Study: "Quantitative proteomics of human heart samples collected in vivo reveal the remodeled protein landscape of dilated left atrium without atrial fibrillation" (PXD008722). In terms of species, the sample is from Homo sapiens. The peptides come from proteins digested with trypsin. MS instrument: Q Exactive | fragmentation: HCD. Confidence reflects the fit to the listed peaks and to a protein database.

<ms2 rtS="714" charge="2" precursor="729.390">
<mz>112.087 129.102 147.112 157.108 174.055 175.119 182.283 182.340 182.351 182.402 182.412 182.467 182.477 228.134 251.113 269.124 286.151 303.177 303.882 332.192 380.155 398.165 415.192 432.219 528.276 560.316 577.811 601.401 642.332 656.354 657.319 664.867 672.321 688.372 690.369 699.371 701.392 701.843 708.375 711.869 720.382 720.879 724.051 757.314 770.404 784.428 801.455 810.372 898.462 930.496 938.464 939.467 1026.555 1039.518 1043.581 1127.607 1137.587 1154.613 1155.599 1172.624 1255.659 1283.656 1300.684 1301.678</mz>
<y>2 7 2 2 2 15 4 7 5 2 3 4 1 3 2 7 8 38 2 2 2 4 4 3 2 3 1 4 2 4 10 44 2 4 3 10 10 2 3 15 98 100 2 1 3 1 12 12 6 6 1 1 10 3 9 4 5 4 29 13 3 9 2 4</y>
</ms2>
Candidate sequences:
1) ERELELQKEQR, probability 0.99
Mods: none | Chemical formula: C60H104N20O22 | Theoretical neutral mass: 1456.7634 Da | Cleavages seen: 10 of 10 | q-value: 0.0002 | Residues whose order the peaks leave open: none
Explained peaks: 112.09 -> imm R-NH3, 157.11 -> y1-H2O+, 175.12 -> y1+, 269.12 -> b2-NH3+, 286.15 -> b2+, 303.18 -> y2+, 398.17 -> b3-NH3+, 415.19 -> b3+, 432.22 -> y3+, 528.28 -> b4+, 560.32 -> y4+, 577.81 -> y9-H2O++, 642.33 -> b10++, 656.35 -> y10-NH3++, 657.32 -> b5+, 664.87 -> y10++, 688.37 -> y5+, 720.38 -> p-H2O++, 720.88 -> p-NH3++, 770.40 -> b6+, 784.43 -> y6-NH3+, 801.46 -> y6+, 898.46 -> b7+, 930.50 -> y7+, 1026.56 -> b8+, 1043.58 -> y8+, 1127.61 -> a9+, 1137.59 -> b9-H2O+, 1154.61 -> y9-H2O+, 1155.60 -> b9+, 1172.62 -> y9+, 1255.66 -> a10+, 1283.66 -> b10+